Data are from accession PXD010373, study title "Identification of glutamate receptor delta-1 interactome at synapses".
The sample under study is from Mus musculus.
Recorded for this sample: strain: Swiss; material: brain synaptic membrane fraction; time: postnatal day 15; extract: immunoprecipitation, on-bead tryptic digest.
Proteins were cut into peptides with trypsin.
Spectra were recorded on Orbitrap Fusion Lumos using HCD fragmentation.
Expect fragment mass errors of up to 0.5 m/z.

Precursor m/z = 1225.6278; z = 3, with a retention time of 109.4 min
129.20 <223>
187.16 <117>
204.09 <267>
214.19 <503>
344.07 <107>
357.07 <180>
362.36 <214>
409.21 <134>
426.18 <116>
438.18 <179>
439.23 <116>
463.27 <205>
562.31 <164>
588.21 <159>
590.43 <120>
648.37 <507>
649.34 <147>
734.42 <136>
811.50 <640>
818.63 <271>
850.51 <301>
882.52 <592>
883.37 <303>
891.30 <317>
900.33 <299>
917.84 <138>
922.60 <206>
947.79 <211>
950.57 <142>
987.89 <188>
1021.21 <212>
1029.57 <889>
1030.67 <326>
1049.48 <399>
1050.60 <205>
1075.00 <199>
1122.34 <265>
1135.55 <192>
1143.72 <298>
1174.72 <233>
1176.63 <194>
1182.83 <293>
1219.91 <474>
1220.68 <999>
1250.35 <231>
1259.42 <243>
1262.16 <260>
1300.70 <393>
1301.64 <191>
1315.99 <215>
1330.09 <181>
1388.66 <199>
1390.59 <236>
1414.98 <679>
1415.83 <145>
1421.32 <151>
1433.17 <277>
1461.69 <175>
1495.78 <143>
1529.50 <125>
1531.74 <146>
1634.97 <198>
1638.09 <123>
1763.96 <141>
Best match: QLDVYNLTARPIIDSVLEGYNGTIFAYGQTGTGK (firm)
PTMs: none | Chemical formula: C165H256N42O53 | Error: -0.3 ppm | Share of listed intensity explained: 56% | From protein: Kinesin-like protein KIF3A (Kif3a, P28741) | Neutral mass: 3673.862 Da
Assigned peaks:
129.20 <223> y1-H2O
187.16 <117> y2-NH3
204.09 <267> y2
214.19 <503> a2
344.07 <107> unknown
357.07 <180> unknown
362.36 <214> y4
409.21 <134> unknown
426.18 <116> unknown
438.18 <179> unknown
439.23 <116> unknown
463.27 <205> y5
562.31 <164> unknown
588.21 <159> b10²⁺
590.43 <120> unknown
648.37 <507> y7
649.34 <147> y7 iso1
734.42 <136> unknown
811.50 <640> y8
818.63 <271> unknown
850.51 <301> b15²⁺
882.52 <592> y9
883.37 <303> y9 iso1
891.30 <317> unknown
900.33 <299> b16²⁺
917.84 <138> unknown
922.60 <206> unknown
947.79 <211> b17-H2O²⁺
950.57 <142> unknown
987.89 <188> unknown
1021.21 <212> b18²⁺
1029.57 <889> y10
1030.67 <326> y10 iso1
1049.48 <399> b19²⁺
1050.60 <205> unknown
1075.00 <199> unknown
1122.34 <265> b20-H2O²⁺
1135.55 <192> unknown
1143.72 <298> unknown
1174.72 <233> b10
1176.63 <194> unknown
1182.83 <293> unknown
1219.91 <474> precursor-H2O³⁺
1220.68 <999> unknown
1250.35 <231> unknown
1259.42 <243> unknown
1262.16 <260> unknown
1300.70 <393> y13
1301.64 <191> y13 iso1
1315.99 <215> unknown
1330.09 <181> unknown
1388.66 <199> unknown
1390.59 <236> unknown
1414.98 <679> y27²⁺ or y14
1415.83 <145> unknown
1421.32 <151> unknown
1433.17 <277> b26²⁺
1461.69 <175> unknown
1495.78 <143> unknown
1529.50 <125> unknown
1531.74 <146> unknown
1634.97 <198> y16
1638.09 <123> unknown
1763.96 <141> y17